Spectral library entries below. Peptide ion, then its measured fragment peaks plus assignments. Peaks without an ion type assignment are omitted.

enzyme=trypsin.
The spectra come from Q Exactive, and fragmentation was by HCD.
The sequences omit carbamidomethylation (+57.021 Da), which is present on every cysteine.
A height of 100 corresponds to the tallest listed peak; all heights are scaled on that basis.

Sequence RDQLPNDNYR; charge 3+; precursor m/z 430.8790
• 101.0716 9.9 Q immonium
• 136.0757 18.1 Y immonium
• 175.1190 39.9 y1
• 272.1349 17.8 b2
• 372.1983 13.2 a3
• 381.1657 12.7 y6-NH3(2+)
• 389.6776 19.6 y6(2+)
• 400.1936 100.0 b3
• 452.2255 21.9 y3
• 485.2845 42.0 a4
• 513.2792 44.8 b4
• 567.2516 19.1 y4
• 664.2648 11.4 y5-NH3
• 681.2931 33.2 y5
• 761.3205 14.0 y6-NH3
• 778.3469 39.6 y6
Probability: 99%

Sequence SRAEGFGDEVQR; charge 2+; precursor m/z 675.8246
• 101.0716 11.7 Q immonium
• 120.0811 48.0 F immonium
• 158.0925 9.5 y1-NH3
• 175.1189 100.0 y1
• 227.1141 25.6 b2-NH3
• 402.2465 25.0 y3
• 444.2194 37.3 b4
• 531.2884 76.3 y4
• 623.7929 22.5 y11-NH3(2+)
• 666.8188 23.6 precursor-H2O(2+)
• 703.3358 10.7 y6
• 820.3508 63.1 b8
• 907.4226 32.6 y8
• 949.3958 40.4 b9
• 1020.4684 8.3 a10
• 1036.4828 9.7 y9
• 1048.4639 11.1 b10
• 1107.4949 22.4 y10
• 1176.5228 8.1 b11
Probability: 99%

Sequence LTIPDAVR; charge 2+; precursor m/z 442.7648
• 70.0660 7.6 P immonium
• 86.0972 100.0 L/I immonium
• 175.1192 6.4 y1
• 187.1441 15.3 a2
• 197.1287 18.3 b2-H2O
• 215.1390 19.9 b2
• 279.1556 28.1 y5(2+)
• 310.2123 7.1 b3-H2O
• 335.6975 3.6 y6(2+)
• 345.2249 16.5 y3
• 383.1928 1.9 internal-PDAV
• 460.2503 5.1 y4
• 540.2764 2.2 y5-NH3
• 557.3042 91.3 y5
• 670.3871 17.3 y6
• 771.4330 7.0 y7
Probability: 99%

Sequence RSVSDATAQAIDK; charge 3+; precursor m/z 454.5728
• 101.0715 12.3 Q immonium
• 129.1024 15.3 y1-H2O
• 130.0864 11.1 y1-NH3
• 145.0971 10.1 internal-AT-CO
• 147.1128 23.8 y1
• 155.0815 2.6 internal-AT-H2O
• 172.1076 3.2 b3(2+)
• 173.0920 7.7 internal-AT
• 200.1028 14.8 internal-AQ
• 244.1294 2.7 y2-H2O
• 262.1401 33.9 y2
• 271.1395 9.9 internal-AQA
• 278.6574 3.8 y5-H2O(2+)
• 313.1898 3.0 internal-QAI
• 315.2132 6.8 a3
• 343.2084 8.4 b3
• 350.1747 6.9 b7-H2O(2+)
• 359.1802 7.9 b7(2+)
• 375.2233 14.6 y3
• 385.6934 6.6 b8-H2O(2+)
• 412.2281 2.7 b4-H2O
• 430.2412 6.4 b4
• 446.2608 28.0 y4
• 448.5669 11.9 precursor-H2O(3+)
• 449.7205 11.3 b9-H2O(2+)
• 545.2676 100.0 b5
• 556.3063 8.2 y5-H2O
• 557.2949 21.9 y5-NH3
• 574.3203 30.6 y5
• 588.3068 3.1 a6
• 616.3046 53.1 b6
• 645.3560 43.9 y6
• 699.3411 27.2 b7-H2O
• 717.3562 14.1 b7
• 746.4057 14.1 y7
• 788.3831 3.4 b8
Probability: 99%